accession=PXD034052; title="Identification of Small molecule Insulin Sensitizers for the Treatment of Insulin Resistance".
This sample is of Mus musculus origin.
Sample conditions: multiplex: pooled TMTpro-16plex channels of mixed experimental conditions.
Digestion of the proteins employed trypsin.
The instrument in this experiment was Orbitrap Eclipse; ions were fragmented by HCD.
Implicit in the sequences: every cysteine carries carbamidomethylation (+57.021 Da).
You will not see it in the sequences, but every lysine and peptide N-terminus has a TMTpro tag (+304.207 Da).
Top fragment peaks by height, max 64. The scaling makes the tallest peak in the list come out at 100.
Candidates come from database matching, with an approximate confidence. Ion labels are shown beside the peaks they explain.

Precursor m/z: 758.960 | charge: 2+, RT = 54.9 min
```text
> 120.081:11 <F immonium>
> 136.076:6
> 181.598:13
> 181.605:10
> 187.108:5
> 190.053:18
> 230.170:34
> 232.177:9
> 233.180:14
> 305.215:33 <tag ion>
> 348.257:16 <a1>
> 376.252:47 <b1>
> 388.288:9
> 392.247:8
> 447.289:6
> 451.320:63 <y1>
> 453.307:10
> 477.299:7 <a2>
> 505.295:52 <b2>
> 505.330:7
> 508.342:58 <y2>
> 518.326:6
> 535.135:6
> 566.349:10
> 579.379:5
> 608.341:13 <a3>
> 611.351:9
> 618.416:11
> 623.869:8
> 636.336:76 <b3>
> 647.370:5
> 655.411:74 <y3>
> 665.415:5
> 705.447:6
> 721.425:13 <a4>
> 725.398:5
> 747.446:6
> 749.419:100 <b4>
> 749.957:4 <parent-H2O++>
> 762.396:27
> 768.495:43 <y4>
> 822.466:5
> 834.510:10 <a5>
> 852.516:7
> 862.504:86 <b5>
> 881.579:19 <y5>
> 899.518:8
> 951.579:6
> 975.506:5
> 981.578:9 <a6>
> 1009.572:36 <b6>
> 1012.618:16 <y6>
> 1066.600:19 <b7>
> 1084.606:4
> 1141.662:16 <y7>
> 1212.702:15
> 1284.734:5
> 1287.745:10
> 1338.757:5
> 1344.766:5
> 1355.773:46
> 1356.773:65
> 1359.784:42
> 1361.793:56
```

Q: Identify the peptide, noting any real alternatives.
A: AEMLLFGK
Confidence: secure, 99%